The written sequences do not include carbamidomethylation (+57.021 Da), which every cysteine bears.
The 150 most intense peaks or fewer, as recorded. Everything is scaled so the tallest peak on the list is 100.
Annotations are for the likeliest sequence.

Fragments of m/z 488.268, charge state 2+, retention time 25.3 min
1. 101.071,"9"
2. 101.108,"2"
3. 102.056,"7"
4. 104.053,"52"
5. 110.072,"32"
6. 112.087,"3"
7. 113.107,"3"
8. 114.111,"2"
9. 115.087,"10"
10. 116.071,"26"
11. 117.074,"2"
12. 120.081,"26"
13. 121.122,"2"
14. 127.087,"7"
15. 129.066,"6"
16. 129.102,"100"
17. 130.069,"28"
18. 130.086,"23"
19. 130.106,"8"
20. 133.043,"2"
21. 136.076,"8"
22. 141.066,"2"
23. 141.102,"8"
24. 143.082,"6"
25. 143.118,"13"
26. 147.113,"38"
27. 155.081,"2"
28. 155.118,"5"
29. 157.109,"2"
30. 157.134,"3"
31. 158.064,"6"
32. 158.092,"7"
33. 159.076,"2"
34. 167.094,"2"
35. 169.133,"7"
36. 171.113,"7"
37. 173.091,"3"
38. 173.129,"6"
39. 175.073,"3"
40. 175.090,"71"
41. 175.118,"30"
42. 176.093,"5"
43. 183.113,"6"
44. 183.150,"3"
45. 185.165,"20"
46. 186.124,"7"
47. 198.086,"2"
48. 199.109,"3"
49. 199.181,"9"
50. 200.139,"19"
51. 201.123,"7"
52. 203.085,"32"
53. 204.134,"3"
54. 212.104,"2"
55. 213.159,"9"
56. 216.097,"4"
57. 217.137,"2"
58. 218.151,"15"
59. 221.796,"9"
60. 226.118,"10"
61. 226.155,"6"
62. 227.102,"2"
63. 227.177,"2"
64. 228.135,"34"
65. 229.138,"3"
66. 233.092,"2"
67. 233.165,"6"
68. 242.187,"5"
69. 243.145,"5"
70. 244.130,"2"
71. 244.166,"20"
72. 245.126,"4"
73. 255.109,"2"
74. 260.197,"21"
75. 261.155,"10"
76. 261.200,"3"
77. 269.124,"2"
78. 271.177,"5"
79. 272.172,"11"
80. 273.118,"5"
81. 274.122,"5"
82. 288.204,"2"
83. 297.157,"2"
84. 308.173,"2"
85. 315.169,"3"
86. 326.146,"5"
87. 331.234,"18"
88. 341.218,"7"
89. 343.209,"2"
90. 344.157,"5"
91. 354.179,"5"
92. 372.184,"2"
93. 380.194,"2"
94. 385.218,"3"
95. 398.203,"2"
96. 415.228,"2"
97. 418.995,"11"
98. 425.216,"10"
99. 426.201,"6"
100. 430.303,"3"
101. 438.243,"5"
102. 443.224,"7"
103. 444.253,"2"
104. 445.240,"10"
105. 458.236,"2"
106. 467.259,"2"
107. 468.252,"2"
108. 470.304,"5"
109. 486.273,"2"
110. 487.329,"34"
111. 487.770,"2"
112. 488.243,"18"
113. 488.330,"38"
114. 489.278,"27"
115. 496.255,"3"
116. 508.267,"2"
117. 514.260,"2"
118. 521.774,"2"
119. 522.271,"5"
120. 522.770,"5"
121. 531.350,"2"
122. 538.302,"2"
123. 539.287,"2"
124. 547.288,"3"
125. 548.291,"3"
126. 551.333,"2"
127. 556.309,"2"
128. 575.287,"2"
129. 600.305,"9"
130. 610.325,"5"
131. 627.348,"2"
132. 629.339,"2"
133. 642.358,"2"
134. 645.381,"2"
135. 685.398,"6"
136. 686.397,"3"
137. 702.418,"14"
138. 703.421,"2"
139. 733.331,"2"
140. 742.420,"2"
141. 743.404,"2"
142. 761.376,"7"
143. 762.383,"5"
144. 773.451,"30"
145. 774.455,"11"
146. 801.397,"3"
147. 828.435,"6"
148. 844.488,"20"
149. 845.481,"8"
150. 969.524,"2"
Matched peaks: y_1 +K (147.113) | y_2 +A (218.151) | y_3 +I (331.234) | y_4 +V (430.303) | y_5 +T (531.350) | y_7 +GN (702.418) | y_8 +A (773.451) | y_9 +A (844.488) | b_2 +MA (203.085) | b_3 +A (274.122) | y_1-H2O (129.102) | y_1-NH3 (130.086) | y_2-H2O (200.139) | y_2-NH3 (201.123) | a_2 (175.090) | int GNT-H2O (255.109) | int GNT (273.118) | int NTV-H2O (297.157) | int NTV (315.169) | int AGNT (344.157) | imm(K) (101.108) | imm(M) (104.053) | y_1-H2O iso1 (130.106) | a_2 iso1 (176.093) | y_7 iso1 (703.421) | y_8 iso1 (774.455)
Sequences that fit:
1. MAAGNTVIAK 99%
Chemical formula: C41H74N12O13S
Calculated monoisotopic mass: 974.5219 Da
Intensity explained: 37%
Taxon: Homo sapiens

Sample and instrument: Sample organism: Homo sapiens. The sample: material: liver tissue; method: LC-MS/MS, Q Exactive HF. Fragmentation was done with HCD.